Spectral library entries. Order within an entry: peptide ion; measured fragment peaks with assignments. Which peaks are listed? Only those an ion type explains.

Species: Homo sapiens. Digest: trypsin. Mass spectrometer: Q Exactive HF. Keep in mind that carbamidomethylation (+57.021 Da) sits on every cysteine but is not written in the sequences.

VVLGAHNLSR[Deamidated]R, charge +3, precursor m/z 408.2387
[86.097, 66%] <L/I immonium>
[110.071, 51%] <H immonium>
[158.095, 11%] <y1-NH3>
[171.149, 100%] <a2>
[175.119, 55%] <y1>
[199.144, 30%] <b2>
[379.211, 9%] <internal LGAH>
[392.215, 15%] <y6²⁺>
[419.238, 14%] <y3>
[456.245, 9%] <y8²⁺>
[504.273, 11%] <y9-NH3²⁺>
[512.785, 23%] <y9²⁺>
[532.321, 12%] <y4>
[629.336, 9%] <y5-NH3>
[646.363, 36%] <y5>
[783.417, 6%] <y6>
Confidence: good